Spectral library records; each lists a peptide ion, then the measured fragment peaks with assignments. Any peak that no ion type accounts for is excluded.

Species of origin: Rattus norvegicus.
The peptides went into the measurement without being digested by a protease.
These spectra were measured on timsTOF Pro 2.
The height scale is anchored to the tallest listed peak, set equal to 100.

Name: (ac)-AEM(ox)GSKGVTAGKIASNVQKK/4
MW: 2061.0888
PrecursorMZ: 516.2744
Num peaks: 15
415.579 51 y(12)^3+
500.269 20 precursor-CH4SO^4+
536.817 10 y(10)^2+
701.288 10 b(7)-H2O
703.405 56 y(6)
719.301 21 b(7)
774.435 54 y(7)
887.524 36 y(8)
1030.461 30 b(11)-NH3
1143.676 42 y(11)
1244.720 100 y(12)
1400.820 14 y(14)
1819.998 67 y(18)
1930.991 62 y(19)-H2O
1949.036 80 y(19)
Match confidence: confident